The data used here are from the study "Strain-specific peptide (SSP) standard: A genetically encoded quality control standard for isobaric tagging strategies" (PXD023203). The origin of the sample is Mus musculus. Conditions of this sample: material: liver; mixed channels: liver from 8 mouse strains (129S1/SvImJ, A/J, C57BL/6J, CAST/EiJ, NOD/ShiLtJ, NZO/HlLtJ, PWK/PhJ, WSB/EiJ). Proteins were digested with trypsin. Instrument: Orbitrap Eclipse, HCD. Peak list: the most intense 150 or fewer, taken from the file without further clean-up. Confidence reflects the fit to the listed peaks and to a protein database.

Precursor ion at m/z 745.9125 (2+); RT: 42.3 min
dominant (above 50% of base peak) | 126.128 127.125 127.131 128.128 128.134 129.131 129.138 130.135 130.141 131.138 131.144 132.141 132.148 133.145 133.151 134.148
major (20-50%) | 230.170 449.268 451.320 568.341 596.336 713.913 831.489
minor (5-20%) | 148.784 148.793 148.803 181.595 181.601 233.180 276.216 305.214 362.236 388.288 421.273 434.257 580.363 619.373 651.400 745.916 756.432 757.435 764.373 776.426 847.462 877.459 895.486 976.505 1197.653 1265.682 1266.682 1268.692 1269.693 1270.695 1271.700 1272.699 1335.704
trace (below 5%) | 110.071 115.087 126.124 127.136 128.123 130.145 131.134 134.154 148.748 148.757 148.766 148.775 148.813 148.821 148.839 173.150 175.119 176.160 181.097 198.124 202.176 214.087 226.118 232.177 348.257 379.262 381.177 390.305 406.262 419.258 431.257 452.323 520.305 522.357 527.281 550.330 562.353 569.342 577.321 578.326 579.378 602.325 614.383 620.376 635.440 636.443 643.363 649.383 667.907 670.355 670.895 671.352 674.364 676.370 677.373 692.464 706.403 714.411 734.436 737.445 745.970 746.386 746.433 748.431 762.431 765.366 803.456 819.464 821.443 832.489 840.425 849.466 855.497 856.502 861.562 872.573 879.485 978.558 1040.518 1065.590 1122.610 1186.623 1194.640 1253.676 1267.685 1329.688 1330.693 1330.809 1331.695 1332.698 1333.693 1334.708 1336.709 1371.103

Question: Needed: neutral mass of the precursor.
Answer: M = (m/z − 1.00728) × 2 = 1489.810 Da.

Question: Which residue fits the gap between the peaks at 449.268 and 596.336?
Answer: A difference of 147.068 is observed; it matches phenylalanine (F), residue mass 147.068.

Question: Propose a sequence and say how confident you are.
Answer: (+304.21)-GSFPM(+15.99)AEK(+304.21)
Confidence: high, 99%

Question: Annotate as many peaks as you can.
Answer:
mz,ion
126.124,tag reporter
126.128,tag reporter
127.125,tag reporter
127.131,tag reporter
127.136,tag reporter
128.123,tag reporter
128.128,tag reporter
128.134,tag reporter
129.131,tag reporter
129.138,tag reporter
130.135,tag reporter
130.141,tag reporter
130.145,tag reporter
131.134,tag reporter
131.138,tag reporter
131.144,tag reporter
132.141,tag reporter
132.148,tag reporter
133.145,tag reporter
133.151,tag reporter
134.148,tag reporter
134.154,tag reporter
305.214,whole tag
362.236,b1
421.273,a2
431.257,b2-H2O
449.268,b2
451.320,y1
452.323,y1 M+1
562.353,y2-H2O
568.341,a3
569.342,a3 M+1
578.326,b3-H2O
580.363,y2
596.336,b3
651.400,y3
713.913,parent-CH4SO(2+)
714.411,parent-CH4SO(2+) M+1
734.436,y4-CH4SO
745.916,parent(2+)
776.426,b5-CH4SO
831.489,y5-CH4SO
832.489,y5-CH4SO M+1
840.425,b5
847.462,b6-CH4SO
895.486,y5
976.505,b7-CH4SO
978.558,y6-CH4SO
1065.590,y7-CH4SO

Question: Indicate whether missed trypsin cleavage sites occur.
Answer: No site was missed.

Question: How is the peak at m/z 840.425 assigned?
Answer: m/z 840.425 is due to b5, that is, the first 5 residues (GSFPM), charge 1+.